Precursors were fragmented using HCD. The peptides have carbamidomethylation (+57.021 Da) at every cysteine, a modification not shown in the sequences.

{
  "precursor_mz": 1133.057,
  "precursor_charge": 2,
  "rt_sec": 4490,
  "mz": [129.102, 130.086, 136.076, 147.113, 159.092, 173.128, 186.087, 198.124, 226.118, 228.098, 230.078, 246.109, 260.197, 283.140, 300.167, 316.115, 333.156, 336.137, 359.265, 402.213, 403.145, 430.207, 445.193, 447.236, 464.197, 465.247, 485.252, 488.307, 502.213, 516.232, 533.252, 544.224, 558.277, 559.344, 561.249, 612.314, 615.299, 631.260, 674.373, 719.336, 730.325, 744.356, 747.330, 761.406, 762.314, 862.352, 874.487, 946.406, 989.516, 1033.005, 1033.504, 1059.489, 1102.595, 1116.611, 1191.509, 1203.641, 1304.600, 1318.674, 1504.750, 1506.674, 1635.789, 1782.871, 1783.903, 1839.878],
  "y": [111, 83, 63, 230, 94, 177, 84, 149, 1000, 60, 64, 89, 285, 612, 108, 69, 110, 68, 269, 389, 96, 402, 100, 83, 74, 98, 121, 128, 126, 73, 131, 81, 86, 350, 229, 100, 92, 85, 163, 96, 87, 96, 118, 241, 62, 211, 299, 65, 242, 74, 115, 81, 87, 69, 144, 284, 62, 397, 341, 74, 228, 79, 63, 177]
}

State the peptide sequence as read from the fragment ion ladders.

Precursor m/z 1133.057, charge 2+, neutral mass 2264.099 Da.

y series, C-terminal residue first, counted from water plus a proton (19.018):
y1 147.113: +128.095 = K
y2 260.197: +113.084 = L/I
y3 359.265: +99.068 = V
y4 488.307: +129.042 = E
y5 559.344: +71.037 = A
y6 674.373: +115.029 = D
y7 761.406: +87.033 = S
y8 874.487: +113.081 = L/I
y9 989.516: +115.029 = D
y10 1102.595: +113.079 = L/I
y11 1203.641: +101.046 = T
y12 1318.674: +115.033 = D
y13 1504.750: +186.076 = W
y14 1635.789: +131.039 = M
y15 1782.871: +147.082 = F
y16 1839.878: +57.007 = G
From the final y ion to the whole peptide (MH+): 425.23 = a gap of unknown composition

Partial sequence: {425.23}GFMWDTLDLSDAEVLK. L stands for leucine or isoleucine, which have the same mass.

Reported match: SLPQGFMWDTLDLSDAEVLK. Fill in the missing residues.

425.23 Da is SLPQ, whose residues add up to 425.227.
Total: 2264.103 Da calculated, 2264.099 Da from the precursor.

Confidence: 0.99
Assignments:
int. PQ 226.12
int. PQG 283.14
int. PQGF 430.21
y12+ 1318.67
y5+ 559.34
y13+ 1504.75
y8+ 874.49
y2+ 260.20
y11+ 1203.64
y3+ 359.27
y9+ 989.52
y7+ 761.41
y1+ 147.11
int. PQGFM 561.25
y14+ 1635.79
a2+ 173.13
y16+ 1839.88
y6+ 674.37
int. PQ-CO 198.12
y4+ 488.31
int. PQGFMW 747.33
y18++ iso1 1033.50
y1-H2O+ 129.10
int. QGF 333.16
int. DTLD 445.19
b6-H2O+ 612.31
b5-H2O+ 465.25
int. SDAE 403.15
Imm-W 159.09
y10+ 1102.60
int. QG 186.09
y1-NH3+ 130.09
y15+ 1782.87
int. QGFM 464.20
y18++ 1033.01
int. DAE 316.12
int. GFM 336.14